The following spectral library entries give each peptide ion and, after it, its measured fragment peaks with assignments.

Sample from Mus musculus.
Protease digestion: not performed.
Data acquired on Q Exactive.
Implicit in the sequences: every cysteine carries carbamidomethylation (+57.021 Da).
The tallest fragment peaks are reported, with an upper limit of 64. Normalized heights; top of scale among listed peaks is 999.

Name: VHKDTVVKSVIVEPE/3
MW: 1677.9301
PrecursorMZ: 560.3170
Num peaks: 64
101.069 70
102.055 132 Imm-E
110.071 145 Imm-H
115.087 35
120.081 195
129.102 560
130.050 57 y1-H2O+
133.043 32
136.061 44
136.075 131
143.117 33
147.076 36
148.060 90 y1+
157.098 35
159.076 73
166.061 46
173.128 40 internal TV-CO
181.097 39
185.092 30
185.164 59
187.107 40 internal SV
199.071 28
199.108 35
201.123 35 internal TV
209.091 43
209.139 33 a2+
213.086 32
220.107 45
226.118 34
227.101 48 y2-H2O+
237.134 183 b2+
245.113 999 y2+
261.155 68
548.317 33
581.298 35 b5+
616.336 56
623.335 40
661.394 32
680.373 60 b6+
708.378 34
732.455 36
779.442 109 b7+
893.502 42
994.561 61 b9+
1065.632 54
1085.630 53
1093.638 82 b10+
1105.585 48
1178.726 32 a11+
1198.695 47
1206.722 91 b11+
1281.656 56
1303.733 60
1305.808 64
1314.712 116 y12+
1335.770 77
1339.733 59
1415.764 46
1416.784 68
1434.828 118 b13+
1555.808 58
1573.823 182
1588.805 125
1676.914 71
Est. probability: 99%

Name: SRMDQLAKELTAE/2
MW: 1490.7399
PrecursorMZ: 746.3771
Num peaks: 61
101.069 11 Imm-Q
102.055 19 Imm-E
110.071 31
120.081 22
129.102 79
136.075 24
145.096 11
148.060 22 y1+
173.091 30
187.143 35
200.138 13
215.138 30
219.097 30 y2+
240.133 11
244.140 10 b2+
320.143 19 y3+
326.170 13
397.207 13
453.221 13
454.266 11
472.274 14 internal KELT
485.249 19
490.206 73 b4+
501.263 14
525.304 11
543.317 19
618.263 36 b5+
687.345 17
687.676 12
690.366 16 y6+
703.355 28 a6+
731.347 89 b6+
761.403 10 y7+
774.391 31 a7+
802.384 219 b7+
819.410 78
930.480 101 b8+
947.481 13
1013.520 16
1031.531 46 a9+
1041.514 81 b9-H2O+
1059.520 196 b9+
1102.573 27
1115.550 11
1130.546 16
1142.558 19
1144.617 44 a10+
1160.564 22
1172.608 145 b10+
1228.638 13
1245.656 41 a11+
1255.640 57 b11-H2O+
1273.640 56 b11+
1281.661 12
1316.693 29 a12+
1326.680 45 b12-H2O+
1344.682 77 b12+
1447.707 11
1455.721 14
1473.733 85
1491.740 999 p+
Est. probability: 99%

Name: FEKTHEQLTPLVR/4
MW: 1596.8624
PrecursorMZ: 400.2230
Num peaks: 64
101.068 59
102.055 71 Imm-E
110.071 86 Imm-H
115.086 34
120.081 591 Imm-F
129.102 663
133.043 50
136.075 170
143.118 139
147.113 42
171.112 38
173.128 62
175.118 199 y1+
183.149 75 internal PL-CO
185.164 37
186.123 76
199.180 35
207.112 38
211.143 62 internal PL
249.122 162 a2+
257.160 44 y2-NH3+
274.186 245 y2+
277.118 87 b2+
289.159 32
329.174 50
387.270 238 y3+
404.251 46
405.218 49
418.993 48
450.225 36
467.297 39 y4-NH3+
484.322 999 y4+
542.313 50
624.306 66
736.396 72
772.359 49 b6+
789.387 84
838.431 63
866.460 69
872.422 48 a7+
882.494 156
892.470 93
900.418 465 b7+
910.481 205
963.542 38
968.482 82
981.560 89
985.502 129 a8+
1009.546 81
1013.506 229 b8+
1068.541 180
1070.526 57
1080.592 86
1096.532 67 b9-H2O+
1114.545 198 b9+
1140.635 37
1165.588 67
1236.691 38
1414.762 53
1439.805 160
1447.744 109
1599.831 78
1612.957 67
1698.904 36
Est. probability: 99%

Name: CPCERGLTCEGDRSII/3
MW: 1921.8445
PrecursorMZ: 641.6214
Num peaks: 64
101.069 59
102.055 169 Imm-E
110.071 233
115.087 60
116.017 53
120.081 255
129.102 734
130.050 84
132.101 92 y1+
133.043 420 a1+
136.062 462
136.075 215
141.102 73
143.117 94
147.076 58
152.056 186
155.081 66
159.091 79
167.081 49
173.128 73
183.149 47
201.123 59
213.068 51
215.139 46
223.094 243
227.102 55
230.096 68 a2+
240.098 45
240.134 47
249.159 49
330.058 91
488.318 70 y4+
580.317 63
635.614 83 p-H2O+++
639.295 73
660.368 369 y6+
669.334 51
688.843 73 y12++
743.256 52 b6-NH3+
747.393 48
771.402 75 y7-H2O+
781.475 63
789.410 250 y7+
791.389 48
815.446 49
830.958 65
839.834 50 b14++
845.372 124 a7+
873.382 119 b7+
881.911 290 y15++
896.379 63 b15++
949.436 158 y8+
956.393 46 b8-H2O+
1050.492 149 y9+
1282.692 117
1505.726 220 y13+
1646.865 175
1665.763 890 y14+
1762.813 591 y15+
1791.734 147 b15+
1904.825 999
1922.826 887
2215.089 74
2293.106 103
Est. probability: 99%

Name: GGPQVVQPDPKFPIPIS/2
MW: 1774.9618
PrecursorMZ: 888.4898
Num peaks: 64
101.069 142
102.055 135
110.071 224
115.087 106
120.081 555 Imm-F
129.102 748
130.050 188
133.043 72
136.075 479
138.055 75
147.076 179
159.091 169
183.149 482 internal PI-CO
197.128 86
201.123 152 y2-H2O+
211.143 596 internal PI
223.107 139
226.118 403 internal PQ
226.154 334 internal PK
228.134 73 internal QV
229.122 109
251.102 91
259.121 78
316.186 830 y3+
325.185 100 internal PQV
340.160 276 b4+
373.220 75 internal PKF
380.145 76
394.207 192
411.234 196 a5+
422.202 326 b5-NH3+
439.228 540 b5+
485.272 87
493.277 104
510.304 148 a6+
521.272 146 b6-NH3+
526.323 155 y5+
538.297 415 b6+
550.258 133
567.288 150
583.359 277 internal PKFPI
585.297 183
649.328 106 b7-NH3+
666.357 284 b7+
673.393 81 y6+
793.499 97
795.438 217
878.431 128 b9+
898.538 999 y8+
906.461 122
992.474 94
1005.573 86
1022.534 83
1086.546 72 b11-NH3+
1110.617 350 y10+
1220.657 89 y11-H2O+
1221.648 210 y11-NH3+
1232.654 76 b12-H2O+
1250.642 106 b12+
1337.749 170 y12+
1460.783 750 b14+
1959.989 180
1990.971 98
2172.084 607
Est. probability: 99%